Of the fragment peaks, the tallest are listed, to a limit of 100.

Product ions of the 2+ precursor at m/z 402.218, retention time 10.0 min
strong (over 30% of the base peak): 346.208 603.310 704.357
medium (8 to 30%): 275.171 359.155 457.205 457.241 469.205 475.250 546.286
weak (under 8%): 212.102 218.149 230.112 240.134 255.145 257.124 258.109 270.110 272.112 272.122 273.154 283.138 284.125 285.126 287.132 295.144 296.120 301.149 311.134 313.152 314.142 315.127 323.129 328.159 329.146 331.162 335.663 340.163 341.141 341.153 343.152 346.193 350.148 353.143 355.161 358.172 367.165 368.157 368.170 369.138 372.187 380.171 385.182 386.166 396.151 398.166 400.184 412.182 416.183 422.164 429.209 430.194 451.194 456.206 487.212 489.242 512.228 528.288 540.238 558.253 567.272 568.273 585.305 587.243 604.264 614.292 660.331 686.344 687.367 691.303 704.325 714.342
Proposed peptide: VTGAEAGAK
Est. probability: 99%
PTMs: none | Chemical formula: C33H58N10O13 | Matched intensity: 66% | Cleavages seen: 7 of 8 | Protein match: Dihydrolipoyl dehydrogenase (CCNA_00346, A0A0H3C3C8) | Protein positions: 238-246 | Protein's organism: Caulobacter vibrioides | Order not shown by the fragments: A8-K9
Matched peaks:
y7+	603.310
y8+	704.357
y4+	346.208
y3+	275.171
y6+	546.286
y5+	475.250
y5-H2O+	457.241
int TGAE	359.155
y8-H2O+	686.344
int GAE	258.109
int GAEA	329.146
y2+	218.149
b7-H2O+	568.273
int TGA-H2O	212.102
b3-H2O+	240.134
int TGA	230.112
int AEA	272.122

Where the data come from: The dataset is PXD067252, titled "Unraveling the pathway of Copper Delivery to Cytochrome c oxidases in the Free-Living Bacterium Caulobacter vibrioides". Organism of origin: Caulobacter vibrioides NA1000. Sample conditions: strain: NA1000; material: whole cells. Proteins were cut into peptides with trypsin. The instrument in this experiment was timsTOF Pro.